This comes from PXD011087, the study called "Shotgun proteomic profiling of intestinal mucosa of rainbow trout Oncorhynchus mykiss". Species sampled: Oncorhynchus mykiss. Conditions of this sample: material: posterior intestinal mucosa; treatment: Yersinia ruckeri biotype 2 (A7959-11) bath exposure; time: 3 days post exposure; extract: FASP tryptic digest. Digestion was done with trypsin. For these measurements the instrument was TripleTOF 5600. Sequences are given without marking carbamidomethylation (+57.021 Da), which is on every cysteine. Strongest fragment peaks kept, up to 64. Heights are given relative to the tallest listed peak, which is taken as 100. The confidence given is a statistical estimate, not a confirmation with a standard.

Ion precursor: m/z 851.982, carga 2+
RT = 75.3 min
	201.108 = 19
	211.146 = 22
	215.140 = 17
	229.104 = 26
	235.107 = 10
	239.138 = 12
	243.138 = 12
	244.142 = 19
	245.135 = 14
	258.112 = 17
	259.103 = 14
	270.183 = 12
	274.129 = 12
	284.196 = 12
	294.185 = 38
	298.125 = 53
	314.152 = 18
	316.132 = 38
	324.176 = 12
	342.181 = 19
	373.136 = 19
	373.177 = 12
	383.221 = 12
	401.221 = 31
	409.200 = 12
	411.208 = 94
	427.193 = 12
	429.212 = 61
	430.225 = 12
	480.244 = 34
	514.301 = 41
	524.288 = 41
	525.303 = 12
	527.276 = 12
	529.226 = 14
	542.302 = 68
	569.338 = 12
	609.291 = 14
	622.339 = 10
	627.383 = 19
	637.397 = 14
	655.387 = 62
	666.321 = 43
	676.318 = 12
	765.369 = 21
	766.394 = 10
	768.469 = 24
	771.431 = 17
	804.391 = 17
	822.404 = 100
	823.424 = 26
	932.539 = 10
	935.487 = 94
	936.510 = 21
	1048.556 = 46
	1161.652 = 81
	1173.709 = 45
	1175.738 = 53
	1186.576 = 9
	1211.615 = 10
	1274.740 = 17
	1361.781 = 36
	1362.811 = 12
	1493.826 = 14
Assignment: LPMSIIIIGVGEADFK
Confidence: 0.90
Alternatives: -
Mods: none
Monoisotopic mass: 1701.9375 Da
Explained intensity: 66%
Bonds covered: 13 of 15
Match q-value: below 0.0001
What each peak is:
294.185 → y2
409.200 → y3
480.244 → y4
609.291 → y5
666.321 → y6
765.369 → y7
822.404 → y8
935.487 → y9
1048.556 → y10
1161.652 → y11
1274.740 → y12
1361.781 → y13
211.146 → b2
342.181 → b3
429.212 → b4
542.302 → b5
655.387 → b6
768.469 → b7
804.391 → y8-H2O
324.176 → b3-H2O
411.208 → b4-H2O
524.288 → b5-H2O
401.221 → a4
258.112 → internal-GEA
270.183 → internal-IGV
284.196 → internal-IIG
298.125 → internal-PMS-H2O
316.132 → internal-PMS
373.136 → internal-GEAD